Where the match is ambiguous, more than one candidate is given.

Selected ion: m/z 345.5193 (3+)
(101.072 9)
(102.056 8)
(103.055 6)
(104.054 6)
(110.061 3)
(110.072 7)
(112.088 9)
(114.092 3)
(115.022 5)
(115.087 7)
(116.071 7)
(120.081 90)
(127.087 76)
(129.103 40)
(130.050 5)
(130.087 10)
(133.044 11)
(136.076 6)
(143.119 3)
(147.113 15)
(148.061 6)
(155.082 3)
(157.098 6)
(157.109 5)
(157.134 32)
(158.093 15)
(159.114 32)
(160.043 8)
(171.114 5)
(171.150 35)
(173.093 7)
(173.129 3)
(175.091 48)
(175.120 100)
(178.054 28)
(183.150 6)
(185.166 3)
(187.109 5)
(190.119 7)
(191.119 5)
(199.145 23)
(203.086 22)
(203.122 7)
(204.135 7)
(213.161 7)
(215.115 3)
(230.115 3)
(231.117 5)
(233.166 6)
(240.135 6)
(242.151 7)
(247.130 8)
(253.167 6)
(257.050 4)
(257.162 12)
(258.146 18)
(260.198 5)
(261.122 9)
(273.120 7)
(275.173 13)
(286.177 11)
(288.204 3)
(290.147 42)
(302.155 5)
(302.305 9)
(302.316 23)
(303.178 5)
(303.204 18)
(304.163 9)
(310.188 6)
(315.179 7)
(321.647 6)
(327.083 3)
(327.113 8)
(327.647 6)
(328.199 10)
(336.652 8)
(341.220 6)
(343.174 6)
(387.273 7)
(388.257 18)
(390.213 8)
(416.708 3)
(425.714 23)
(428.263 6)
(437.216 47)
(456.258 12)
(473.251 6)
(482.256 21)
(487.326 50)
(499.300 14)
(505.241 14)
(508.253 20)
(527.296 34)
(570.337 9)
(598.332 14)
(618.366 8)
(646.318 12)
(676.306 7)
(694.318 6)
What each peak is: 102.056 -> immonium E; 112.088 -> immonium R-NH3; 120.081 -> immonium F; 157.109 -> y1-H2O+; 157.134 -> a2+; 158.093 -> y1-NH3+; 175.120 -> y1+; 191.119 -> b4-NH3++; 273.120 -> y2-NH3+; 290.147 -> y2+; 343.174 -> internal RGE; 416.708 -> y7-H2O++; 425.714 -> y7++; 437.216 -> y3+; 456.258 -> internal IRGE; 473.251 -> y8-H2O++; 482.256 -> y8++; 499.300 -> a5+; 508.253 -> y4+; 527.296 -> b5+; 570.337 -> a6+; 598.332 -> b6+; 676.306 -> y6-H2O+; 694.318 -> y6+
Best candidate: AIRGEAFDR [near certain]
Formula: C44H71N15O14 | Calculated monoisotopic mass: 1033.5305 Da | Intensity explained: 38% | Backbone bonds with an ion: 7 of 8 | Protein match: Carnitine O-acetyltransferase (CRAT, Q08DN5) | Position in protein: 510-518 | Precursor neutral mass: 1033.536 Da | Stretches of unproven order: G4-E5

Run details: Source species: Bos taurus. The sample was digested using trypsin. Instrument of acquisition: Q Exactive.